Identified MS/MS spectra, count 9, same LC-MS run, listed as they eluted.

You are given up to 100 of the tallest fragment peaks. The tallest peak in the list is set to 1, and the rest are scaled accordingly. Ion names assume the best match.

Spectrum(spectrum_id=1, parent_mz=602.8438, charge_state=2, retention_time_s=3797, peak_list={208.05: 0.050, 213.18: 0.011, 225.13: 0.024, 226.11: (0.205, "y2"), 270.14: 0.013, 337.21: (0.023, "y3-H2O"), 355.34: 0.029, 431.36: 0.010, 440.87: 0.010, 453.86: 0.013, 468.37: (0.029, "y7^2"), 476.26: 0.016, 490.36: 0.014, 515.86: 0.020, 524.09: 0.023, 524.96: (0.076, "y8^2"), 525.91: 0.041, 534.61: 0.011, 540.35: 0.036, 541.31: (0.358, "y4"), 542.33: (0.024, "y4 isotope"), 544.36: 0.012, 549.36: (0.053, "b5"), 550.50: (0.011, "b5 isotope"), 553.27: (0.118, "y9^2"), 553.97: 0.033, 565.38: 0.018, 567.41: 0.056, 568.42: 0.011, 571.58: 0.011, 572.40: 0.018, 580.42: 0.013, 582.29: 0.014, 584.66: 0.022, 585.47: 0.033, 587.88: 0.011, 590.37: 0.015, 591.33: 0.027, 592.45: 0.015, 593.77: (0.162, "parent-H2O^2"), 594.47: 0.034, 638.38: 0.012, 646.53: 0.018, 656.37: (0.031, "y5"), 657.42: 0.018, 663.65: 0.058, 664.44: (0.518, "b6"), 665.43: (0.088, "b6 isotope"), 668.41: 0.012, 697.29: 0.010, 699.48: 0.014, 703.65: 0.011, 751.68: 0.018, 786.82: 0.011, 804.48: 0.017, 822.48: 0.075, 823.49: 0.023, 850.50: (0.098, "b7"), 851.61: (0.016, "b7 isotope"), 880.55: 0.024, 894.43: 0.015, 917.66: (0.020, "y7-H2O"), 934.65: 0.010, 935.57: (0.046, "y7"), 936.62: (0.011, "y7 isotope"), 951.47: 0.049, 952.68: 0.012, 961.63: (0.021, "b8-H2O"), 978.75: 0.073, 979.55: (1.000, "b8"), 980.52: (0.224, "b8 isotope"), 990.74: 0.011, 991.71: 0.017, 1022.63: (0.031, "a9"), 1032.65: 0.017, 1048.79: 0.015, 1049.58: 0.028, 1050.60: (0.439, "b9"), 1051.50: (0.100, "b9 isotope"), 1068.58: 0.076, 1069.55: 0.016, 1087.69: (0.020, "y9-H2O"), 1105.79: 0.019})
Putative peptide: VGIIR(+10)DWEAK(+8) [0.99]
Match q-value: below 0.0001 | From protein: Small ribosomal subunit protein uS3 (rpsC, A6QJ86) | Position in protein: 12-21 | Neutral mass: 1203.673 Da | Order not shown by the fragments: I4-R5

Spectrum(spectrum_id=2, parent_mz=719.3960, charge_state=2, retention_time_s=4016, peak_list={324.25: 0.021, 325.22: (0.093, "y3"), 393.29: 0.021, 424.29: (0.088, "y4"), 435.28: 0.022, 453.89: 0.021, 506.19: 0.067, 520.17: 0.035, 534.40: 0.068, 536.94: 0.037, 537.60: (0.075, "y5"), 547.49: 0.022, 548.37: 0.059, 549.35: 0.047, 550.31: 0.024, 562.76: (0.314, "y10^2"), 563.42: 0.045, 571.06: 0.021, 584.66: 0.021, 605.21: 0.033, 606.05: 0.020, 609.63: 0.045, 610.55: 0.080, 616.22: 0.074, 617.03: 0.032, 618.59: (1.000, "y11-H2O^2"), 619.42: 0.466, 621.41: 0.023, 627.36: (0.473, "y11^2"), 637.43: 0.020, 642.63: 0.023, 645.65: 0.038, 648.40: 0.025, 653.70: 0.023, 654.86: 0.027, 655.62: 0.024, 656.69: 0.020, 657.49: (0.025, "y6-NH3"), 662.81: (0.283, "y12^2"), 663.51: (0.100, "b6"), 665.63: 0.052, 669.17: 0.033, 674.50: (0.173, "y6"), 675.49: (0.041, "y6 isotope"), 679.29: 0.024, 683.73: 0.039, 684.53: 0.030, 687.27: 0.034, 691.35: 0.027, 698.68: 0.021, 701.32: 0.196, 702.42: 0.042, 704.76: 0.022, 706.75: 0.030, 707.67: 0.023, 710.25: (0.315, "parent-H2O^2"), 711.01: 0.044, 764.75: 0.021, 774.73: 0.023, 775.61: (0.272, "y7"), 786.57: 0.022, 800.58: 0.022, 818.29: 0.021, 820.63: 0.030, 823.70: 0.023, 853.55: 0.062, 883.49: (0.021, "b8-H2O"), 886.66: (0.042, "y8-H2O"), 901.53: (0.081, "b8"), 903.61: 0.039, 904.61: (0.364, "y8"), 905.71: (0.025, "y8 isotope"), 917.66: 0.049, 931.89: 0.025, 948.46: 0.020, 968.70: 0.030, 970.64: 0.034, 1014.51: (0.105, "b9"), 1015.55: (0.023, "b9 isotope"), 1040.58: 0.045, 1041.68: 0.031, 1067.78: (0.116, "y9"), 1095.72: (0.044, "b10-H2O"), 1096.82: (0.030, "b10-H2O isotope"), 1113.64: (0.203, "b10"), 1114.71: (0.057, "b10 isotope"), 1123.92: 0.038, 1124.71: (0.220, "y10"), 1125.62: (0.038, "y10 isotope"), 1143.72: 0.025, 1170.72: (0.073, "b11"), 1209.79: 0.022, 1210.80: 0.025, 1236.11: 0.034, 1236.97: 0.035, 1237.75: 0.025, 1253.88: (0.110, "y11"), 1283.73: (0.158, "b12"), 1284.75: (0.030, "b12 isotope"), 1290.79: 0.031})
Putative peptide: LAEGYETHLVGIK(+8) [0.99]
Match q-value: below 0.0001 | Neutral mass: 1436.777 Da | Order not shown by the fragments: none

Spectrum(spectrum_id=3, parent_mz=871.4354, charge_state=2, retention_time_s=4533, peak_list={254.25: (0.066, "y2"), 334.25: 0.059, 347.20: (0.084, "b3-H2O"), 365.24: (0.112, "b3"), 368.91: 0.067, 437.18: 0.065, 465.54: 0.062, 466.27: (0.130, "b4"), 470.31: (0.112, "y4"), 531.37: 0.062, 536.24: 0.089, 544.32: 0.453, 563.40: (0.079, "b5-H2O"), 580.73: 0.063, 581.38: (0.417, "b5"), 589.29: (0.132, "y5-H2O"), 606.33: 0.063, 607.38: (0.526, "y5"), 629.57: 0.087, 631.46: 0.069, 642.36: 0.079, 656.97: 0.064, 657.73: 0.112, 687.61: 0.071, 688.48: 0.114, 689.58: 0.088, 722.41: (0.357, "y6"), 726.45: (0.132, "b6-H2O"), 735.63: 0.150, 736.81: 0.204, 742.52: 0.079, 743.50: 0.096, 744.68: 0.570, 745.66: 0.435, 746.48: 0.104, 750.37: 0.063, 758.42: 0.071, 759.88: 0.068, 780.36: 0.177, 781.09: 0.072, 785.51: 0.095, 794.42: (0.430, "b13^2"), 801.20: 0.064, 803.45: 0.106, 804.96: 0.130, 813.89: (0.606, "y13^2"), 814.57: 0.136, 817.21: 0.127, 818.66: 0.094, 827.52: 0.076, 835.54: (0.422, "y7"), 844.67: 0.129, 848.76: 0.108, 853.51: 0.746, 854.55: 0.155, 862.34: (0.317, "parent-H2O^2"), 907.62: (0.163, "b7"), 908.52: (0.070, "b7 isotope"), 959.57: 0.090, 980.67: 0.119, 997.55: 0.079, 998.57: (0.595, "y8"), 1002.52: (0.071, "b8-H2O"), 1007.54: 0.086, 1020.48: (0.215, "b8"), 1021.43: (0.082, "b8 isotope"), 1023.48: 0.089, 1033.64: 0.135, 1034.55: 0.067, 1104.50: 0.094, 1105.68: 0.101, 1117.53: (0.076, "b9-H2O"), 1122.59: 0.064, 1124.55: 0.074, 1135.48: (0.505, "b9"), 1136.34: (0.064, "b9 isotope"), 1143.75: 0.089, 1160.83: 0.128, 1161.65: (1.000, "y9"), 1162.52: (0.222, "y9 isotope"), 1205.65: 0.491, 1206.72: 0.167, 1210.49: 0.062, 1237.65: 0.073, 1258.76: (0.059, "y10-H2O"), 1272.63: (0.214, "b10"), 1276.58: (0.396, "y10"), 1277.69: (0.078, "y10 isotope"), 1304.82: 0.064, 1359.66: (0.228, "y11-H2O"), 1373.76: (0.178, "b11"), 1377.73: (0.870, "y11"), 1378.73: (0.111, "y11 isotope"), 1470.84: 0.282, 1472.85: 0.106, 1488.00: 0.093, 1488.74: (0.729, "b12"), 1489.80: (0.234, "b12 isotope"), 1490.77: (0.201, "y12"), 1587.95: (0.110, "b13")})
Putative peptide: DK(+8)ITDYYLDHTDVK(+8) [0.99]
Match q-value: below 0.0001 | From protein: ATP-dependent Clp protease ATP-binding subunit ClpL (clpL, Q99R88) | Position in protein: 672-685 | Neutral mass: 1740.856 Da | Order not shown by the fragments: none

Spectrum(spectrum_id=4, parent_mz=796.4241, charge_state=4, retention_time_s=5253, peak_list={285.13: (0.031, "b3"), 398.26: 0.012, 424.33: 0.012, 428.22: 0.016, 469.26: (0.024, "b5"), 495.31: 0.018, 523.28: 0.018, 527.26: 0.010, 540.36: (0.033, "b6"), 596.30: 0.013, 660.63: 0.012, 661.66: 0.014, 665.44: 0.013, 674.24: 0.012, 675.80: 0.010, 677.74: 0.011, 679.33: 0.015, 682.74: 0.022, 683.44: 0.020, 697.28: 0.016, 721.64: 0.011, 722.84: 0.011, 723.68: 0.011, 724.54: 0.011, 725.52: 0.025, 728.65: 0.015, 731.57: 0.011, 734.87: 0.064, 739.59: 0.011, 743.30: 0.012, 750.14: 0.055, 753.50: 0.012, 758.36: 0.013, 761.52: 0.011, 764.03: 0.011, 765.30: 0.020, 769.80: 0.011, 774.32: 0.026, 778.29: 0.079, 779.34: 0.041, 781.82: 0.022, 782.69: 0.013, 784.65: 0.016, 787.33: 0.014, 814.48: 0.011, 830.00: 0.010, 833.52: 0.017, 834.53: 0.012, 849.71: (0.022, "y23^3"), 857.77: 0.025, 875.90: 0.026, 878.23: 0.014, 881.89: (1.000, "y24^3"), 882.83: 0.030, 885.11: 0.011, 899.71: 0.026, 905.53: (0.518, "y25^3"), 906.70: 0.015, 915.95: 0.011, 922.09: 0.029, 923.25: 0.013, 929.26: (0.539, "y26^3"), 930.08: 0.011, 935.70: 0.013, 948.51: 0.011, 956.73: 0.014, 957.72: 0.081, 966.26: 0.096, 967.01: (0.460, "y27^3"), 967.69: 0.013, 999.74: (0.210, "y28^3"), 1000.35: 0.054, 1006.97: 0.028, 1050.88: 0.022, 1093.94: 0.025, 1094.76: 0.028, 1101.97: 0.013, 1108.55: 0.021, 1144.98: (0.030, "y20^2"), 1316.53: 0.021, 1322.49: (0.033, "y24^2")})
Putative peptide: GQVLAAPGSITPHTEFK(+8)AEVYVLSK(+8)DEGGR(+10) [0.98]
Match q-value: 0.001 | From protein: Elongation factor Tu (tuf, A6QEK0) | Position in protein: 290-319 | Neutral mass: 3181.667 Da | Order not shown by the fragments: G1-Q2, G8-I10, T11-R30

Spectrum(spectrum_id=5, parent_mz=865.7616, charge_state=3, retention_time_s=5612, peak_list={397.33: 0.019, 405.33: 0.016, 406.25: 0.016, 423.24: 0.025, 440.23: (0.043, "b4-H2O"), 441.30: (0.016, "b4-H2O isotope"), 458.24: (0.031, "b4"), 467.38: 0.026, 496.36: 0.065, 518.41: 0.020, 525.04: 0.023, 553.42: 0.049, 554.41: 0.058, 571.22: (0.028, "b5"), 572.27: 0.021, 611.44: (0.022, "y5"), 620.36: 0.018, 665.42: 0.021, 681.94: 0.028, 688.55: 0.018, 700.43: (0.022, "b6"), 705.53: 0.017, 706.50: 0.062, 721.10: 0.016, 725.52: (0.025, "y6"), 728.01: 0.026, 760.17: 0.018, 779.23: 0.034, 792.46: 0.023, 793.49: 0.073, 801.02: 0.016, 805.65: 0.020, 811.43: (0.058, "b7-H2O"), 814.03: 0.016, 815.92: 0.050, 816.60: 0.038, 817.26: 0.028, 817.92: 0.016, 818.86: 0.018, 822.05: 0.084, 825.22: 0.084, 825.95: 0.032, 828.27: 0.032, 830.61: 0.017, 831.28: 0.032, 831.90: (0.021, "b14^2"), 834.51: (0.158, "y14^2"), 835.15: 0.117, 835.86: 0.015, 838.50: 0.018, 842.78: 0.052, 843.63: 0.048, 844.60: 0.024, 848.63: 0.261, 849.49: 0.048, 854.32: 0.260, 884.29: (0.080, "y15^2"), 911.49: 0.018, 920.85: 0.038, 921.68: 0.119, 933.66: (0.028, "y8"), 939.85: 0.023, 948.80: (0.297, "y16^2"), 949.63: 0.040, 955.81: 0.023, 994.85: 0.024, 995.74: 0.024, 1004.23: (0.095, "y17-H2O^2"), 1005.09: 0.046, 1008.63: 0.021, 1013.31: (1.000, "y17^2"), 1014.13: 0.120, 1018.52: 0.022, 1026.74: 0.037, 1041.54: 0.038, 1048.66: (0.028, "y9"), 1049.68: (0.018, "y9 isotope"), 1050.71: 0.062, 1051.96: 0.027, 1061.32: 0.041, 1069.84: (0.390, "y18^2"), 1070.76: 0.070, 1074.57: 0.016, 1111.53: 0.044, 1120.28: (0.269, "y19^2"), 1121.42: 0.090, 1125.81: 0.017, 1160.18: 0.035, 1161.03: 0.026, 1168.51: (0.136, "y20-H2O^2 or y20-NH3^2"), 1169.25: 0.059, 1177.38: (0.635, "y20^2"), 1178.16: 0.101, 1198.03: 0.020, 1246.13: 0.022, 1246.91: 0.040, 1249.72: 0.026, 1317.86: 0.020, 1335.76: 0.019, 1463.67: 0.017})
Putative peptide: NQNTIEEVNQTYIDAHNIDVVR(+10) [0.99]
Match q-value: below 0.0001 | From protein: Lipoate--protein ligase 1 (SAV1028, A0A0H3JR16) | Position in protein: 47-68 | Neutral mass: 2594.263 Da | Order not shown by the fragments: N1-Q2, N9-I13, A15-H16, I18-R22

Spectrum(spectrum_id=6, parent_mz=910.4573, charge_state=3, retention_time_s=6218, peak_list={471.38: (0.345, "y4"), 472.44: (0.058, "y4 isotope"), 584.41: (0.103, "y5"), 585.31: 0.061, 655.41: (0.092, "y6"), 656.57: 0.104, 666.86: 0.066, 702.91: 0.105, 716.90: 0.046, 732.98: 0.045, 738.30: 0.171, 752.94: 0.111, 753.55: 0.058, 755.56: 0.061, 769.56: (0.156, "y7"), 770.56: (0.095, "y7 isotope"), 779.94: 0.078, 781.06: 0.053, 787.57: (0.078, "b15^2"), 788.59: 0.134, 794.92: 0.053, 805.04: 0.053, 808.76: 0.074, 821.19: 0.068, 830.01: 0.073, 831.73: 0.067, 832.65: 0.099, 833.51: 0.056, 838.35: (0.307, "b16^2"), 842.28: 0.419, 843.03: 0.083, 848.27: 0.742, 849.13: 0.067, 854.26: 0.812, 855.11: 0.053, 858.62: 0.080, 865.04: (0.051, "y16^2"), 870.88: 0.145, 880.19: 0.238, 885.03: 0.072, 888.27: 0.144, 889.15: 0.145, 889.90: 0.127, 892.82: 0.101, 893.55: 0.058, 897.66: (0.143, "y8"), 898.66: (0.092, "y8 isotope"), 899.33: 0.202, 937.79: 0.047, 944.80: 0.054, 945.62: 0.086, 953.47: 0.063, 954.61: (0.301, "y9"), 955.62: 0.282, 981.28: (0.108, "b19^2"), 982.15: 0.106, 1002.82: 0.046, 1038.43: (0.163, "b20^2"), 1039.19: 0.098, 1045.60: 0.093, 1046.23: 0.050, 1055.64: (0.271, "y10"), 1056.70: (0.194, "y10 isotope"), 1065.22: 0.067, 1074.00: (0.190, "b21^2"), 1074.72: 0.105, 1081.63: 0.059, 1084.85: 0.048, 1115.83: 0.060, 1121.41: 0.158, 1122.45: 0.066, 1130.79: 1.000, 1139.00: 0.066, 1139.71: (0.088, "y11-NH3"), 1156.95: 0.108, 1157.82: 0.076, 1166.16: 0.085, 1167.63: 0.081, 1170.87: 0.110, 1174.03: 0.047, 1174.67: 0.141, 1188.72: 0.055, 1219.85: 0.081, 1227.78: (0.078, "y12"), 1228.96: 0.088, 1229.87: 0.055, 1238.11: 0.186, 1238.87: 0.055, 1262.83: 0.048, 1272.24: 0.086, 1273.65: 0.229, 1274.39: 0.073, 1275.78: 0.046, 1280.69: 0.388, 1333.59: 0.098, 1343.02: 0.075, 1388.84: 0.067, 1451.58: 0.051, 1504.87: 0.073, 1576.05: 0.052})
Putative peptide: AVPDAPHEALLC(cam)LDATTGQNALSQAR(+10) [0.99]
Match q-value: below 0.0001 | From protein: Signal recognition particle receptor FtsY (ftsY, A0A0H3KG31) | Position in protein: 300-325 | Neutral mass: 2728.350 Da | Order not shown by the fragments: A1-L10, L11-D14, S23-R26

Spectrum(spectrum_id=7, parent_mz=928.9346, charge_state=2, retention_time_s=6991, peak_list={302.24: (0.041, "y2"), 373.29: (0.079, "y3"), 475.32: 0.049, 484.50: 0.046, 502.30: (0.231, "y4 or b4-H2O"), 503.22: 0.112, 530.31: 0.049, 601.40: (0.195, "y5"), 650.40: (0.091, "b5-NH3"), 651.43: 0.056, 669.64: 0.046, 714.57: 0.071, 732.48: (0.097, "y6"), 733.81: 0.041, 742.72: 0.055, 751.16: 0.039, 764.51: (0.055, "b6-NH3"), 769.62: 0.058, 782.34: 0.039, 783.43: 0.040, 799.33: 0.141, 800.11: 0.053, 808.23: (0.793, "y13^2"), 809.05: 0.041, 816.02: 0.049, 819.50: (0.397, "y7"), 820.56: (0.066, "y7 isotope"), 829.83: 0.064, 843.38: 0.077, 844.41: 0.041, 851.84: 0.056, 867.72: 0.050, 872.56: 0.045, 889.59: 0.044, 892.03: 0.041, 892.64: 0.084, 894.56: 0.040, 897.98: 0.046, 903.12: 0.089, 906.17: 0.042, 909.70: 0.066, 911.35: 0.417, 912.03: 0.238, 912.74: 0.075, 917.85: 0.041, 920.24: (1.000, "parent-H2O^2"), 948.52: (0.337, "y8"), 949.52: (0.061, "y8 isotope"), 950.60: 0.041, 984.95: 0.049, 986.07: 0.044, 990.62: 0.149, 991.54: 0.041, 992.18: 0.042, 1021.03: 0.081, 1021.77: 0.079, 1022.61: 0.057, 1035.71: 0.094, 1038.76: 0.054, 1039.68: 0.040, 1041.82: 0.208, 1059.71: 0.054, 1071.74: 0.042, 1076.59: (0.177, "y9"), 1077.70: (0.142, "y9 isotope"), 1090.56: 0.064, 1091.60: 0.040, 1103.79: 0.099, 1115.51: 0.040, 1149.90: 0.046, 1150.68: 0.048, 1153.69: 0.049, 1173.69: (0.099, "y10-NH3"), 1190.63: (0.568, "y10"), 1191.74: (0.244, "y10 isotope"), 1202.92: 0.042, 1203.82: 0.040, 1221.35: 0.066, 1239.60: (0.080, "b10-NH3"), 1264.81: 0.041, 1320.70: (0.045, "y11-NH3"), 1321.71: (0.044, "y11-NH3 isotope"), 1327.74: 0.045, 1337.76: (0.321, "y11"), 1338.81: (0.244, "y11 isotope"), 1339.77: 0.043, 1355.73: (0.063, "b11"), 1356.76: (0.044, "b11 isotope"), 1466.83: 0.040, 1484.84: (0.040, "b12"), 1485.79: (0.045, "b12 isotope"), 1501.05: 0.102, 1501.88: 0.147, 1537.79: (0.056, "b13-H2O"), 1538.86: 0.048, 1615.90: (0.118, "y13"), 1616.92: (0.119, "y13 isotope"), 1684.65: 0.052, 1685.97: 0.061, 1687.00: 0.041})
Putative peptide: QLDYFNQESMVEAFK(+8) [0.99]
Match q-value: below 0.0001 | From protein: Uncharacterized protein (NWMN_0387, A0A0H3K6Z2) | Position in protein: 50-64 | Neutral mass: 1855.855 Da | Order not shown by the fragments: Q1-L2, D3-Y4, F14-K15

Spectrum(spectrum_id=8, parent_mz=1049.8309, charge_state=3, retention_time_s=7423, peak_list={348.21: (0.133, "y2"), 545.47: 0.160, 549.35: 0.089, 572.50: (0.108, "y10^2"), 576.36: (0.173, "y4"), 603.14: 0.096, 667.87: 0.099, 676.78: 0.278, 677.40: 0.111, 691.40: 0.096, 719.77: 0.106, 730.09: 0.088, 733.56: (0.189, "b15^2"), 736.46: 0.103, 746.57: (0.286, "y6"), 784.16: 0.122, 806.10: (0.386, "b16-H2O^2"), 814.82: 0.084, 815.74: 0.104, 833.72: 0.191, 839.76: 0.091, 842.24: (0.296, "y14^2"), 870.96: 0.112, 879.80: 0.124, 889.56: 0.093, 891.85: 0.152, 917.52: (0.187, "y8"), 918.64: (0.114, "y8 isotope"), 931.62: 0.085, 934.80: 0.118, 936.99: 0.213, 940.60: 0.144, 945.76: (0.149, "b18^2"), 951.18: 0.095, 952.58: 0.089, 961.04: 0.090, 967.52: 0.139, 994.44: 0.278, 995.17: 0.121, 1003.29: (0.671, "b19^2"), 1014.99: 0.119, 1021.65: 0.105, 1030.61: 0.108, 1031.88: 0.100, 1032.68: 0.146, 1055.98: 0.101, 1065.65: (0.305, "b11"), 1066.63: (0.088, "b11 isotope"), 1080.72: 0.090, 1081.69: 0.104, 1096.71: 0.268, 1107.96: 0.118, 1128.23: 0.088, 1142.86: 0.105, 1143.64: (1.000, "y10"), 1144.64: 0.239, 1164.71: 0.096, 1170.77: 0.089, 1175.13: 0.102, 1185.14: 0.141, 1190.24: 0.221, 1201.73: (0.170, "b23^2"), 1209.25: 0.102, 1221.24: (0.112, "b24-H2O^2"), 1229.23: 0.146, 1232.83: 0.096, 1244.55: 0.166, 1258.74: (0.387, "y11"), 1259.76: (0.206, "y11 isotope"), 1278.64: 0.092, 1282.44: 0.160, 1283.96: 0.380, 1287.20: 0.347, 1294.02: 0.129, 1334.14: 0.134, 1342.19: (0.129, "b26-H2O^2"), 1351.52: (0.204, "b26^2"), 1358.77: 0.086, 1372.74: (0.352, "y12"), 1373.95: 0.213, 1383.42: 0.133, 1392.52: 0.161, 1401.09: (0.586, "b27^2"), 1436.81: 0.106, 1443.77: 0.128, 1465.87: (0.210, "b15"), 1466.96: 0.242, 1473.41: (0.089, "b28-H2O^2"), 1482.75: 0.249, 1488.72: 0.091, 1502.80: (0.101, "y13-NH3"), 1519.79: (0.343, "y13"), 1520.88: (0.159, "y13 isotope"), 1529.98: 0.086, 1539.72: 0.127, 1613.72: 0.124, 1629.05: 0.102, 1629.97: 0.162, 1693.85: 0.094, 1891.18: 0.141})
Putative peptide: NMGIGAGDHLVSEALYFNDPEGNGIEVYR(+10) [0.90]
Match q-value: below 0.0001 | From protein: Bleomycin resistance protein (NWMN_2420, A0A0H3KF41) | Position in protein: 97-125 | Neutral mass: 3146.471 Da | Order not shown by the fragments: N1-V11, S12-L15, P20-E21, G22-N23, G24-I25, Y28-R29

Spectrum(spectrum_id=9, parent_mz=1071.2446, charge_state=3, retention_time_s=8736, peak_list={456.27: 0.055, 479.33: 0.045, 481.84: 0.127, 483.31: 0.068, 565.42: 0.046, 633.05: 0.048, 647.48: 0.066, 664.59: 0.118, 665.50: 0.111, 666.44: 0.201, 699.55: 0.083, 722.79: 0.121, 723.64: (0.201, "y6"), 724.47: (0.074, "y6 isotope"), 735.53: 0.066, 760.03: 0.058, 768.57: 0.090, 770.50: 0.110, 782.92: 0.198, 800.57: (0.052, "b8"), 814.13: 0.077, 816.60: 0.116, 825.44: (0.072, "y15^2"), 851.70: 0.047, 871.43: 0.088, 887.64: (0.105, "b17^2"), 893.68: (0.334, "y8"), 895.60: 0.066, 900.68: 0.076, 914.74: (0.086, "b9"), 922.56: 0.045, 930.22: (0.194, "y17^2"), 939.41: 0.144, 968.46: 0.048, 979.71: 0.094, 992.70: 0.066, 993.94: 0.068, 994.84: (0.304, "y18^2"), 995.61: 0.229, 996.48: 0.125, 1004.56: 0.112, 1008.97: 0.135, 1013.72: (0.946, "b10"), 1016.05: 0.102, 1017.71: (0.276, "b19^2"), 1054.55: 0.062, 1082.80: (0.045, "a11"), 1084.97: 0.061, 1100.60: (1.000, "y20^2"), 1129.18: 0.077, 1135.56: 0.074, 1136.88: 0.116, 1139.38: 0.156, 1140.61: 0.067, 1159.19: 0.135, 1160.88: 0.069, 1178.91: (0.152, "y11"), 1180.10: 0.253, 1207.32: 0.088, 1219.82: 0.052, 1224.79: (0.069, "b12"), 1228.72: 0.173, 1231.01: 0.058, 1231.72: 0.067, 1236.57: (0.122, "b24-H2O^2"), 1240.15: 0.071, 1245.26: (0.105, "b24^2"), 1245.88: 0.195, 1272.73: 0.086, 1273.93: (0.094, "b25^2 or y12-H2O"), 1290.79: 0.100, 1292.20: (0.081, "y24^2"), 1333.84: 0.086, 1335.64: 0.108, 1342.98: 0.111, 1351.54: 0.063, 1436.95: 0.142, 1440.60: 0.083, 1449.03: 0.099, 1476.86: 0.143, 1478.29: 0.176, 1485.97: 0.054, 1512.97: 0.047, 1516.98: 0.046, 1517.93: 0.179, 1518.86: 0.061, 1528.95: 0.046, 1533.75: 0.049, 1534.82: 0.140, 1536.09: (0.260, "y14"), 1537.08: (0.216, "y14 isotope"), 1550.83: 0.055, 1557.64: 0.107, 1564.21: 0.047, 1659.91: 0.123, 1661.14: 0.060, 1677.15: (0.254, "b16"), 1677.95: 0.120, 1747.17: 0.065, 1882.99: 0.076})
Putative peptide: ITQGTEGLNVPNEPIIPFIIGDGIGPDIWK(+8) [0.90]
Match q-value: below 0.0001 | From protein: Isocitrate dehydrogenase [NADP] (icd, P65099) | Position in protein: 6-35 | Neutral mass: 3210.712 Da | Order not shown by the fragments: I1-E6, G7-L8, P11-N12, P14-I15, F18-I19, I20-D22, G23-I24, G25-K30

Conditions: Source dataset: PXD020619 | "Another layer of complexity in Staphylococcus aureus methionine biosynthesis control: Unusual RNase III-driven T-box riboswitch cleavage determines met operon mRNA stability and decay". The sample material stems from Staphylococcus aureus subsp. aureus str. Newman. Proteolytic enzyme: trypsin. MS/MS fragmentation: CID. The fragment scans are low resolution (about ±0.5 m/z).